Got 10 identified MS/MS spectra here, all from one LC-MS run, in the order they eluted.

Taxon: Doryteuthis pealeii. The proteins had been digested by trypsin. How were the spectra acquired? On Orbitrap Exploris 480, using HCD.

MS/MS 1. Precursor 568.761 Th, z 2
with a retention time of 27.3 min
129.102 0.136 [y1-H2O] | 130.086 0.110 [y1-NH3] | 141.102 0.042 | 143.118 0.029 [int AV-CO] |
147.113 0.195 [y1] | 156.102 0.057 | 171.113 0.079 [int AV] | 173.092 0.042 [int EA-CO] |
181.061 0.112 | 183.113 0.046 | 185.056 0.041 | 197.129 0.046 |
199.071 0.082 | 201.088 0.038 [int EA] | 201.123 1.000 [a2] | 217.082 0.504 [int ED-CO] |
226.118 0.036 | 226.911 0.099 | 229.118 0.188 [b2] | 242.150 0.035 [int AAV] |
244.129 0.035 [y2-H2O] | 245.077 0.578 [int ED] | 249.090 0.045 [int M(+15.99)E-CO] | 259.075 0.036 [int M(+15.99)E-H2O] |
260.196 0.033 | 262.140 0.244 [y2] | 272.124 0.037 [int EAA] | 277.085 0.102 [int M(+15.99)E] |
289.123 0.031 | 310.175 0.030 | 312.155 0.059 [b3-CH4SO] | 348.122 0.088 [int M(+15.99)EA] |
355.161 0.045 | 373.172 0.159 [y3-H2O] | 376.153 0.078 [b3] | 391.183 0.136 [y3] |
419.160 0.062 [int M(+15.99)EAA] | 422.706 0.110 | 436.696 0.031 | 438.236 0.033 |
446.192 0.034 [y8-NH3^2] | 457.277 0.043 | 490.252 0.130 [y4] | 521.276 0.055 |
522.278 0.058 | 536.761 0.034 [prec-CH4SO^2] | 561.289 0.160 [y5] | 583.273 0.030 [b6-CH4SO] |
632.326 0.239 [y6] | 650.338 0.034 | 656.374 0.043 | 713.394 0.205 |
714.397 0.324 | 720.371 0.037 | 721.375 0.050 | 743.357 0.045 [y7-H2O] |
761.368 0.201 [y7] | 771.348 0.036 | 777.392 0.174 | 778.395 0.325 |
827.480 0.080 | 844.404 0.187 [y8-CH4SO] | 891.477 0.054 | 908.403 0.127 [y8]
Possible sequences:
#1 DIM(+15.99)EAAVEDK, near certain, 99%
PTMs: oxidation on M3 | Theoretical neutral mass: 1135.5067 Da | Backbone bonds with an ion: 8 of 9 | Protein match: Sec1-like protein (O62547) | Measured neutral mass: 1135.507 Da

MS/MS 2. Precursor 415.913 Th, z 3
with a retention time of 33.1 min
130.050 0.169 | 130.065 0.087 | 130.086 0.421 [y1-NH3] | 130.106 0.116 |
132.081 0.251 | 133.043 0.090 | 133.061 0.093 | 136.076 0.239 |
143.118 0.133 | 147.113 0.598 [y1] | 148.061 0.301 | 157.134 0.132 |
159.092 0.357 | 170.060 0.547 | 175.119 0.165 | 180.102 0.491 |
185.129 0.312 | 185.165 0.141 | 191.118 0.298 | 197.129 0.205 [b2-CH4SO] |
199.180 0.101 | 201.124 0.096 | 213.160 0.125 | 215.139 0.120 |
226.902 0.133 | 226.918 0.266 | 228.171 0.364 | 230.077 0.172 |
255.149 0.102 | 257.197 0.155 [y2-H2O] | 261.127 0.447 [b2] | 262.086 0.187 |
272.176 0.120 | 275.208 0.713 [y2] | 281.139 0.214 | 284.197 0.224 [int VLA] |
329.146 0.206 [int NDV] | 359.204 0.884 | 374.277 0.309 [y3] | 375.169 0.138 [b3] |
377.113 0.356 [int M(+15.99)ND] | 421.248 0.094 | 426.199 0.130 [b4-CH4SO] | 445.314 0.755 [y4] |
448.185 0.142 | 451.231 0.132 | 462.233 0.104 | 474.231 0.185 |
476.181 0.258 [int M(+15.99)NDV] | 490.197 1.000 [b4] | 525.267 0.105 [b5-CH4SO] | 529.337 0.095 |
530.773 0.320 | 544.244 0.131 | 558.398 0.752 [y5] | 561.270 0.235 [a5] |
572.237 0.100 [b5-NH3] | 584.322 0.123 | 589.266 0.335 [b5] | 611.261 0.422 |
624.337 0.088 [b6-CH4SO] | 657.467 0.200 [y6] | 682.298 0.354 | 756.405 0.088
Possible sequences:
#1 IM(+15.99)NDVVLAVKK, near certain, 99%
PTMs: oxidation on M2 | Theoretical neutral mass: 1244.7162 Da | Backbone bonds with an ion: 9 of 10 | Protein match: Sec1-like protein (O62547) | Measured neutral mass: 1244.717 Da

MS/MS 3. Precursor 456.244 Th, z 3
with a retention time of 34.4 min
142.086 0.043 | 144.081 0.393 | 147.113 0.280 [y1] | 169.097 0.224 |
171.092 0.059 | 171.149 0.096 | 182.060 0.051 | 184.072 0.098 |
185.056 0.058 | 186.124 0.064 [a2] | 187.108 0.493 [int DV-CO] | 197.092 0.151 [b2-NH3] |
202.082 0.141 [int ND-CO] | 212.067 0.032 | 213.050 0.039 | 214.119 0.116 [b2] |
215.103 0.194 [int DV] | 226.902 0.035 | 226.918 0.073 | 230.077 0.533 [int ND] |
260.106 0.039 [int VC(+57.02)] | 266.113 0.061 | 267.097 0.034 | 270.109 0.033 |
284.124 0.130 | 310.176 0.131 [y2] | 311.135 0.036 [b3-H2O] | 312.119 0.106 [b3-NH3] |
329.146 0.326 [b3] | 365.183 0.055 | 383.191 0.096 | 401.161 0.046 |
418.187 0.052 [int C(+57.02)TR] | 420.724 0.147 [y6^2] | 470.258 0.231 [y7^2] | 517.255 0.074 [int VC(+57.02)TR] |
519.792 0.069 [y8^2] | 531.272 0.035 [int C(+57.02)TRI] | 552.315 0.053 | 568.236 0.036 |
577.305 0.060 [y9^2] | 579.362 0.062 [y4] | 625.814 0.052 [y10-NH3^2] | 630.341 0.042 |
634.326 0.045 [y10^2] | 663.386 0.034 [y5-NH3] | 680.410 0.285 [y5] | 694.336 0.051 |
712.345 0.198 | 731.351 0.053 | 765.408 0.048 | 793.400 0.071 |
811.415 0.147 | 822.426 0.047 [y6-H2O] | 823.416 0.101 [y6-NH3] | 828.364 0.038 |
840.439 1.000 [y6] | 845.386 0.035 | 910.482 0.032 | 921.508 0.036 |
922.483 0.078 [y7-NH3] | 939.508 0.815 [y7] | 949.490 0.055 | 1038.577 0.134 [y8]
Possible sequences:
#1 VNDVVC(+57.02)TRIYK, near certain, 99%
PTMs: carbamidomethylation on C6 | Theoretical neutral mass: 1365.7075 Da | Backbone bonds with an ion: 9 of 10 | Protein match: Sodium/calcium exchanger regulatory protein 1 (C4N147) | Measured neutral mass: 1365.710 Da

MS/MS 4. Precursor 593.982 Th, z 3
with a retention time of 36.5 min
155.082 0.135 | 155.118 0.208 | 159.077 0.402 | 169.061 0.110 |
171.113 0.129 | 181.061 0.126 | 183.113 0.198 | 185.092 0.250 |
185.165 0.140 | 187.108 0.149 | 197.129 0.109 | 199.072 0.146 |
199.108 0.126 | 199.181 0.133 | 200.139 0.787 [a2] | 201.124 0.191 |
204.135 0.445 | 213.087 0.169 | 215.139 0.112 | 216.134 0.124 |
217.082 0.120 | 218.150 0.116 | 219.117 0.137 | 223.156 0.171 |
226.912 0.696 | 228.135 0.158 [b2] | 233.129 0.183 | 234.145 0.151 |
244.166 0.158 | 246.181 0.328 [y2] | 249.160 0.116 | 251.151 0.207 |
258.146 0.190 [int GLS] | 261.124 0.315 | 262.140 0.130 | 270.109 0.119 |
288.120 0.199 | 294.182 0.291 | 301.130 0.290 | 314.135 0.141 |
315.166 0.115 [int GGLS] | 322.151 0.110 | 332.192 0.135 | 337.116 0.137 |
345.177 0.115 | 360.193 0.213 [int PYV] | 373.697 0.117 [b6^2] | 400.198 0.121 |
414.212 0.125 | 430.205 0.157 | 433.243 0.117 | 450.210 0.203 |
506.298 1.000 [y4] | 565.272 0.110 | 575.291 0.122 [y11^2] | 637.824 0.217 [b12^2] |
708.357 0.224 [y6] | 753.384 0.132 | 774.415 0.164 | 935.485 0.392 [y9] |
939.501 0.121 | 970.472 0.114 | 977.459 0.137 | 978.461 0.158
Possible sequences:
#1 NLKKM(+15.99)DVGGLSDPYVK, very likely, 90%
PTMs: oxidation on M5 | Theoretical neutral mass: 1778.9237 Da | Backbone bonds with an ion: 7 of 15 | Measured neutral mass: 1778.924 Da

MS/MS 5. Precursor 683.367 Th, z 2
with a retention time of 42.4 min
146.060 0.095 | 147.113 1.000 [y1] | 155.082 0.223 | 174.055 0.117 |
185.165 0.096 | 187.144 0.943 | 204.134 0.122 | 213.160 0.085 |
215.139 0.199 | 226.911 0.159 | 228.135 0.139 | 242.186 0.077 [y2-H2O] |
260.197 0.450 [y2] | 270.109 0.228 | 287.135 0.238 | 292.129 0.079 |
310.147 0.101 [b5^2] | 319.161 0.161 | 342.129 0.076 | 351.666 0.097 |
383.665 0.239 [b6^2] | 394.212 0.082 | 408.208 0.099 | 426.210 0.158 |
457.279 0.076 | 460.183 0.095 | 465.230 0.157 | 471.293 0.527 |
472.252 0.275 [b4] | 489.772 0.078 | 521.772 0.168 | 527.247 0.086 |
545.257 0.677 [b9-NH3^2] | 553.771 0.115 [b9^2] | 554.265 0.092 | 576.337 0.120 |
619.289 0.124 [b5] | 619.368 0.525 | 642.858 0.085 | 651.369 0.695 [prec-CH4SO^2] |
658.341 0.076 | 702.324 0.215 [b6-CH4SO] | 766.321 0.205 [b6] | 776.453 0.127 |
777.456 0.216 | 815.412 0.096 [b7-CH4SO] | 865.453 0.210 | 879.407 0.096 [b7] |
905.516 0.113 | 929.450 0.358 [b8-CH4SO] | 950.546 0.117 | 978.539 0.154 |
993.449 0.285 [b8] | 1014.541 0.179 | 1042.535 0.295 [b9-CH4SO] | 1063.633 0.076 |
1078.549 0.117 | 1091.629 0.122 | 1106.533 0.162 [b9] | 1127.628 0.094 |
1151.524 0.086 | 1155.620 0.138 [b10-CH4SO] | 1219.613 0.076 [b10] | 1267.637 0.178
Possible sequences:
#1 RVTDM(+15.99)M(+15.99)INLLK, near certain, 99%
PTMs: oxidation on M5 and oxidation on M6 | Theoretical neutral mass: 1364.7156 Da | Backbone bonds with an ion: 7 of 10 | Protein match: Kinesin heavy chain (P21613) | Measured neutral mass: 1364.719 Da

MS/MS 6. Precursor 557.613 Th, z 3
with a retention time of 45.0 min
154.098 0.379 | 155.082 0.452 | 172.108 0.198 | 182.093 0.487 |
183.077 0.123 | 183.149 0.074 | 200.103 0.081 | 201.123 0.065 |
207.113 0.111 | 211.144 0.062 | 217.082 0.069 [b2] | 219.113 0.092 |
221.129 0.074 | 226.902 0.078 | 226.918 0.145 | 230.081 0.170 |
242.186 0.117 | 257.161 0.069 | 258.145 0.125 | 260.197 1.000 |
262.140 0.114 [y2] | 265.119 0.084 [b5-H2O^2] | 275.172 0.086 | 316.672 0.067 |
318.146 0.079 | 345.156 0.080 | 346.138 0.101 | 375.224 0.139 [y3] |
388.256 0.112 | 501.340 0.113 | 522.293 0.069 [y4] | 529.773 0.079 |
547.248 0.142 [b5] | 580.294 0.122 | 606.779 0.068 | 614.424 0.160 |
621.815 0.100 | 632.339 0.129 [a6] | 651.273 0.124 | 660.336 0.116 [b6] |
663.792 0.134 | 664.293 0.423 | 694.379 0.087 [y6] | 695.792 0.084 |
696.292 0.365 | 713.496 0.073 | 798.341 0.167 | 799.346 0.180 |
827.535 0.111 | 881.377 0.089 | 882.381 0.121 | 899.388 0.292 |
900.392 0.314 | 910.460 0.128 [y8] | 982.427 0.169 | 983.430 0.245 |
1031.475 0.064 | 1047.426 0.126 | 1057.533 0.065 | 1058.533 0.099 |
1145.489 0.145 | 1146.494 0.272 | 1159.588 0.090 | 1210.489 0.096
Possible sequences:
#1 SERSSITSETAFIDK, very likely, 90%
PTMs: none | Theoretical neutral mass: 1669.8159 Da | Backbone bonds with an ion: 8 of 14 | Protein match: Neurofilament protein (NF220, Q25388) | Measured neutral mass: 1669.817 Da

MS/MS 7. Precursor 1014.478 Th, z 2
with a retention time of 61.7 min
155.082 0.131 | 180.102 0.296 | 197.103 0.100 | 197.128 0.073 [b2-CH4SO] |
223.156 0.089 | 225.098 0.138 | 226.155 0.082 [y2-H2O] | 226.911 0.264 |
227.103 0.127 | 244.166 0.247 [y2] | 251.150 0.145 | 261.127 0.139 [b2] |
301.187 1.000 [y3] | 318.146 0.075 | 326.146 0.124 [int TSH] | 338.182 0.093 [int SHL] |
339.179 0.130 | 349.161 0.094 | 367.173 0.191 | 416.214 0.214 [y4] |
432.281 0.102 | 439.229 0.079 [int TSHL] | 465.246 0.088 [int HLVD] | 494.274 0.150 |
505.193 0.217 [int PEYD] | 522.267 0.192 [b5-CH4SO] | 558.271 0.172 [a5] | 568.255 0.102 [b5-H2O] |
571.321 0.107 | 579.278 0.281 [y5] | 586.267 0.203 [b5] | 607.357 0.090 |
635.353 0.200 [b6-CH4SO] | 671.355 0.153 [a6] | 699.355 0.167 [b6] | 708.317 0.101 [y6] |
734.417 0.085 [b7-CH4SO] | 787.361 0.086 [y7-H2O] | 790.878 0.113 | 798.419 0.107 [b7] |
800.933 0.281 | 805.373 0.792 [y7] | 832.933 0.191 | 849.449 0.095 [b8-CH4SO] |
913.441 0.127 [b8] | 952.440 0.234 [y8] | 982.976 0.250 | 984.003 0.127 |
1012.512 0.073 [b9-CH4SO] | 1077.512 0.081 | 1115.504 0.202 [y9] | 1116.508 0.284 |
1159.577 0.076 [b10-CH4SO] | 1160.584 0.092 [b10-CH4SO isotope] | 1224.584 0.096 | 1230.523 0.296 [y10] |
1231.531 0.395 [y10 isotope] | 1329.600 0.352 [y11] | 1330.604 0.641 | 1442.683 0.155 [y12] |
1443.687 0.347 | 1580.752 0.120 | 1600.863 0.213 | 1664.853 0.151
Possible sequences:
#1 IM(+15.99)TSHLVDYFPEYDGPK, near certain, 99%
PTMs: oxidation on M2 | Theoretical neutral mass: 2026.9346 Da | Backbone bonds with an ion: 12 of 16 | Measured neutral mass: 2026.941 Da

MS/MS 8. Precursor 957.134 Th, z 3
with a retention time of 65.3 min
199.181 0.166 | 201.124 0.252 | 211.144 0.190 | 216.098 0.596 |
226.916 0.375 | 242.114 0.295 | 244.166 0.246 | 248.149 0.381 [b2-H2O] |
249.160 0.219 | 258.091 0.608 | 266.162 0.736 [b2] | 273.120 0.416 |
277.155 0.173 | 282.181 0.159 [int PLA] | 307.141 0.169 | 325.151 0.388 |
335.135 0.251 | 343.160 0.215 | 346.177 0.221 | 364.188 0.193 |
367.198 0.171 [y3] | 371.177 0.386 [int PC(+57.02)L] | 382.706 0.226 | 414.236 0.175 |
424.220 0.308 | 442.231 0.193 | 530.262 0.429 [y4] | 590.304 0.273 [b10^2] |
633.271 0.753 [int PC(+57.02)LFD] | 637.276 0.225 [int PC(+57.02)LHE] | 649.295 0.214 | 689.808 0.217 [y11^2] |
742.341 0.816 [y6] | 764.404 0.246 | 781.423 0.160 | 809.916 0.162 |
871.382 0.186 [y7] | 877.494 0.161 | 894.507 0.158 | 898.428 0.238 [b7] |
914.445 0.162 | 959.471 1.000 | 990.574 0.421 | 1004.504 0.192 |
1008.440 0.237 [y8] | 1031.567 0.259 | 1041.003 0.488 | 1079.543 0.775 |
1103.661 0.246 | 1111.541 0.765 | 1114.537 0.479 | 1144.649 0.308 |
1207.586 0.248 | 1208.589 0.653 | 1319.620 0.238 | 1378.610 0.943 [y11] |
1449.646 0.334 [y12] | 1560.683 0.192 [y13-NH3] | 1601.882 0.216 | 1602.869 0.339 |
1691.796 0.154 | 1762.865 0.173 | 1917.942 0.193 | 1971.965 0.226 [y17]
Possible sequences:
#1 HKPC(+57.02)LFDPLALQAPC(+57.02)LHEPDYGYK, very likely, 90%
PTMs: carbamidomethylation on C4 and carbamidomethylation on C15 | Theoretical neutral mass: 2868.3727 Da | Backbone bonds with an ion: 10 of 23 | Protein match: Na+/K+ ATPase beta subunit (A4LAB0) | Measured neutral mass: 2868.380 Da

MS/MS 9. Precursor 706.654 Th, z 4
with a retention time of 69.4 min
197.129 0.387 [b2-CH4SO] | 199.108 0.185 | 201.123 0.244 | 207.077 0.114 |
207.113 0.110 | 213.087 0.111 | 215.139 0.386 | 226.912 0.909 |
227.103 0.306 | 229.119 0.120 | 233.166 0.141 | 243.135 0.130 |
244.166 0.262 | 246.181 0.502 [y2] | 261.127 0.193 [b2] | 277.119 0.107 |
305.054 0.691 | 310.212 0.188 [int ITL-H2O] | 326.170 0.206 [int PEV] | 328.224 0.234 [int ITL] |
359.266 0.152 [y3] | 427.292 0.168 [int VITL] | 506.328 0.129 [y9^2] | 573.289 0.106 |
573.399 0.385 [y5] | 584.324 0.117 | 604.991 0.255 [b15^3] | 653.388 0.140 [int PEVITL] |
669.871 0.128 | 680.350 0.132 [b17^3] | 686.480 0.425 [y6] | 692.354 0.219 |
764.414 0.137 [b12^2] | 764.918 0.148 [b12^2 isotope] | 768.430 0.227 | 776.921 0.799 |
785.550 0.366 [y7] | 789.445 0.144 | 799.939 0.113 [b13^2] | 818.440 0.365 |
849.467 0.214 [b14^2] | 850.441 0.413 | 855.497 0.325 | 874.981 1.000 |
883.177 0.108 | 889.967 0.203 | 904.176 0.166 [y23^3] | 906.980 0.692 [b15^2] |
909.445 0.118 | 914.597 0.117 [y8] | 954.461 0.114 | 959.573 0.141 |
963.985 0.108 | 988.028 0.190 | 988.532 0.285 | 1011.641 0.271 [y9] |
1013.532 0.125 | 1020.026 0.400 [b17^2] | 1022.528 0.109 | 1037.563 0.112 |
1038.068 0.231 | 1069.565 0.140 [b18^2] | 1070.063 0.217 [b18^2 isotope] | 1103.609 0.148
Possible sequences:
#1 IM(+15.99)SQYLRVLRNHAVDPEVITLIVK, near certain, 99%
PTMs: oxidation on M2 | Theoretical neutral mass: 2822.5841 Da | Backbone bonds with an ion: 12 of 23 | Protein match: Myosin heavy chain V (MyoV, Q9U487) | Measured neutral mass: 2822.587 Da

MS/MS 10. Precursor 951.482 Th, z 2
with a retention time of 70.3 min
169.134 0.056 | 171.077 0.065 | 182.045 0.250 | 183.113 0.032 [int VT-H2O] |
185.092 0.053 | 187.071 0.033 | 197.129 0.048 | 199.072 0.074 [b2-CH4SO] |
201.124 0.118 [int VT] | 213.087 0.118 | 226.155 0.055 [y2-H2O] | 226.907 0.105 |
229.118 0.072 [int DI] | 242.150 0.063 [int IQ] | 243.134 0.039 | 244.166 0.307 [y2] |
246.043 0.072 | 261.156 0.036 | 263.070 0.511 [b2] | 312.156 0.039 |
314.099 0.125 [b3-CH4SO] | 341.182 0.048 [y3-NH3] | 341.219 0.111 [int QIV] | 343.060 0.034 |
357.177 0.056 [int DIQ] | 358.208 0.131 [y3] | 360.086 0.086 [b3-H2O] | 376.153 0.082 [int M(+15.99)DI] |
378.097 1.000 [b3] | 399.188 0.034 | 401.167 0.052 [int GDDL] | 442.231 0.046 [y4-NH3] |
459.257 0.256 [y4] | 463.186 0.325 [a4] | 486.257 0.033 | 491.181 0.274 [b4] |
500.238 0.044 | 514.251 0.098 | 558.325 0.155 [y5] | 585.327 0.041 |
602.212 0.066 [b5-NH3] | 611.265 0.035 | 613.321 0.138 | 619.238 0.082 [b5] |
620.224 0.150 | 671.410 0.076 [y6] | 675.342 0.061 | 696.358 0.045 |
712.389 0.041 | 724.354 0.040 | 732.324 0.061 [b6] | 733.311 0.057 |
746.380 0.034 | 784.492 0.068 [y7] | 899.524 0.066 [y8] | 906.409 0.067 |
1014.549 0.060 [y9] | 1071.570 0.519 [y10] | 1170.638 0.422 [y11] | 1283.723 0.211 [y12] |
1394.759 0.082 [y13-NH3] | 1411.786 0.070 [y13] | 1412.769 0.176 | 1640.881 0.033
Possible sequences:
#1 DM(+15.99)DIQIVGDDLLVTNPK, near certain, 99%
PTMs: oxidation on M2 | Theoretical neutral mass: 1900.9452 Da | Backbone bonds with an ion: 14 of 16 | Protein match: Enolase (O02654) | Measured neutral mass: 1900.949 Da